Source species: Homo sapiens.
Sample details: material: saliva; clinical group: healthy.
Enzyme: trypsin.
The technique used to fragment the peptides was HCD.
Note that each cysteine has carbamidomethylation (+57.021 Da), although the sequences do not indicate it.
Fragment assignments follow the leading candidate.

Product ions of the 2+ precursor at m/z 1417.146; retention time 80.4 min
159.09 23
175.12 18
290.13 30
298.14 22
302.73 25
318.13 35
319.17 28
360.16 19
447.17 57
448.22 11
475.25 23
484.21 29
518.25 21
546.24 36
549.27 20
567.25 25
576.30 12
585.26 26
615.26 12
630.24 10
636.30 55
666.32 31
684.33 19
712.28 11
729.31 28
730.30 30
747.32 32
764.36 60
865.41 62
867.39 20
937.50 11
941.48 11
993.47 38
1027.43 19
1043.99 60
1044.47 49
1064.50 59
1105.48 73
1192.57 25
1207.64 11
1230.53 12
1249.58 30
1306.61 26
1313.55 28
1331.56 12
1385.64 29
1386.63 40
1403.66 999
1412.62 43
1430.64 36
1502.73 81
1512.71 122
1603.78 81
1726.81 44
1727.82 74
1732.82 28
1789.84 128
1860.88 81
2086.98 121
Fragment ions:
y1 175.12
y3 319.17
y4 448.22
y5 549.27
y6 636.30
y8 764.36
y9 865.41
y10 993.47
y11 1064.50
y12 1192.57
y13 1249.58
y14 1306.61
y15 1403.66
y16 1502.73
y17 1603.78
y18 1732.82
y19 1789.84
y20 1860.88
y22 2086.98
y22^2 1043.99
b2 318.13
b3 447.17
b4 546.24
b6 747.32
b11 1230.53
b12 1331.56
b13 1430.64
y15-18 1385.64
y15-17 1386.63
b5-18 615.26
b6-18 729.31
b6-17 730.30
b9-17 1027.43
b12-18 1313.55
b13-18 1412.62
a2 290.13
a4 518.25
PEA internal 298.14
MQ(deam)V internal 360.16
PEAGE internal 484.21
PEAGET internal 585.26
imm W 159.09
Top candidate: WMQ(deam)VSNPEAGETVPGGQAQTGASTESGR
Posterior probability: 99%
Modifications: deamidation on Q3
Chemical formula: C116H181N35O46S
Monoisotopic mass: 2832.2621 Da
Bond coverage: 22 of 27
Protein: Cornulin (CRNN, Q9UBG3)
Location: 387-414
Taxon: Homo sapiens
Observed mass: 2832.277 Da